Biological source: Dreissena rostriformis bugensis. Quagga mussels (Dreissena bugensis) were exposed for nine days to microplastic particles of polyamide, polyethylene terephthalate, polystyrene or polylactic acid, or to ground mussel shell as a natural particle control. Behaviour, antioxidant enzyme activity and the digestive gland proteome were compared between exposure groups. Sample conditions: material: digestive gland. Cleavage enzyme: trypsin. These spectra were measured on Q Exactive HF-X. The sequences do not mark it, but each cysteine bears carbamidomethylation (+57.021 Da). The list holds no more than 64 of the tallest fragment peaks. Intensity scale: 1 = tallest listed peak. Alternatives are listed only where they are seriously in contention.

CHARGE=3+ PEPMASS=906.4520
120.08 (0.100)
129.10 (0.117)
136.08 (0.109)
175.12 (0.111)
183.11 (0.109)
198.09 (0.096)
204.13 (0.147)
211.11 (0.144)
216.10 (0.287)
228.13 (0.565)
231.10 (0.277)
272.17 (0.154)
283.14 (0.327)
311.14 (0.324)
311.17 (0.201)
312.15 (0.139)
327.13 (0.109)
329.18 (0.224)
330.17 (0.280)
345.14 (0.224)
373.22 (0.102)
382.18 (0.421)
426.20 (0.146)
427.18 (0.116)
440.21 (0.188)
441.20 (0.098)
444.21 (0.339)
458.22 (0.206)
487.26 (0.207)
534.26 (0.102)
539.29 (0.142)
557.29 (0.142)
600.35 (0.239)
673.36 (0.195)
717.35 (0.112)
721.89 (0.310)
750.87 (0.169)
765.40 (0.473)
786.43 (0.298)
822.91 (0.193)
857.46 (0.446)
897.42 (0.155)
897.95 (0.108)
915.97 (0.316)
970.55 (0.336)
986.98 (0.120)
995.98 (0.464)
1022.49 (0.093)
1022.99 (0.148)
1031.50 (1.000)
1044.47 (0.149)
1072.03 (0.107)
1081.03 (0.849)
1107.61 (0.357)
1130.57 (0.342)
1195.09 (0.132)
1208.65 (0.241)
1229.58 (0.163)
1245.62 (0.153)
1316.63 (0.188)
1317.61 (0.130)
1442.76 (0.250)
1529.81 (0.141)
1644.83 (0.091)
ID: INTEVVACSVDSPHTHLAWINTPR 99%
Mods: only the fixed ones
Elemental formula: C118H185N35O37S
Mass error: -1.8 ppm
Peak annotations:
  175.12 y1
  272.17 y2
  373.22 y3
  487.26 y4
  600.35 y5
  786.43 y6
  857.46 y7
  970.55 y8
  1107.61 y9
  1208.65 y10
  673.36 y11^2
  1442.76 y12
  721.89 y12^2
  1529.81 y13
  765.40 y13^2
  1644.83 y14
  822.91 y14^2
  915.97 y16^2
  995.98 y17^2
  1031.50 y18^2
  1081.03 y19^2
  1130.57 y20^2
  1195.09 y21^2
  1245.62 y22^2
  228.13 b2
  329.18 b3
  458.22 b4
  557.29 b5
  986.98 y17-H2O^2
  1022.49 y18-H2O^2
  1022.99 y18-NH3^2
  1072.03 y19-H2O^2
  211.11 b2-NH3
  311.17 b3-H2O
  312.15 b3-NH3
  440.21 b4-H2O
  539.29 b5-H2O
  198.09 int NT-H2O
  216.10 int NT
  231.10 int TE
  327.13 int NTE-H2O
  330.17 int TEV
  345.14 int NTE
  444.21 int NTEV